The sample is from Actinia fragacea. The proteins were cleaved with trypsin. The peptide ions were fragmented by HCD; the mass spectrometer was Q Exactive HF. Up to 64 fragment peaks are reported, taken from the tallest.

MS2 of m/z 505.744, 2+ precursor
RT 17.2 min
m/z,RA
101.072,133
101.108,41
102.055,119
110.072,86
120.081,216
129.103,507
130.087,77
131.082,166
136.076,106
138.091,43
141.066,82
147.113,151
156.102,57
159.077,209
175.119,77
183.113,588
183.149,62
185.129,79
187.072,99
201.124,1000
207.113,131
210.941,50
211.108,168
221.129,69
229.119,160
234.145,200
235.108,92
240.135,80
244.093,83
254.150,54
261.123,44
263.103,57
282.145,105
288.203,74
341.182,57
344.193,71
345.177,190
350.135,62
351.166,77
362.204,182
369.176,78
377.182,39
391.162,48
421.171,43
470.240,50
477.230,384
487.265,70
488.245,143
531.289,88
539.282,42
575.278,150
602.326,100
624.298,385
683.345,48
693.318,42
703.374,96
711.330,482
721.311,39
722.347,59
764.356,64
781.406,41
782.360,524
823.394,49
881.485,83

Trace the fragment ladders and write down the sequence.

The neutral mass calculated from the precursor m/z 505.744 and charge 2+ is 1009.473 Da.

y series, read from the C-terminus, starting from water plus a proton (19.018):
y1 147.113: +128.095 = K
y2 234.145: +87.032 = S
y3 362.204: +128.059 = Q
y4 477.230: +115.026 = D
y5 624.298: +147.068 = F
y6 711.330: +87.032 = S
Last y -> MH+ (whole peptide): 299.15 = a gap that fits L/I + W (order open)

These steps get as far as (299.15 Da)SFDQSK, leaving the gaps open.

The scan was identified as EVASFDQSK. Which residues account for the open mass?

299.15 = EVA (calculated 299.148)
The peptide's calculated mass is 1009.472 Da.

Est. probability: 99%
Peaks accounted for: Imm-Q 101.072 | Imm-K 101.108 | a1 102.055 | Imm-F 120.081 | y1-H2O 129.103 | y1-NH3 130.087 | int. AS-CO 131.082 | int. AS-H2O 141.066 | y1 147.113 | int. AS 159.077 | a2 201.124 | int. SF-CO 207.113 | b2-H2O 211.108 | b2 229.119 | y2 234.145 | int. SF 235.108 | int. DQ 244.093 | int. FD 263.103 | b3-H2O 282.145 | y3-H2O 344.193 | y3-NH3 345.177 | int. SFD 350.135 | y3 362.204 | b4-H2O 369.176 | int. FDQ 391.162 | int. ASFD 421.171 | y4 477.230 | y5 624.298 | y6-H2O 693.318 | y6 711.330 | y7-H2O 764.356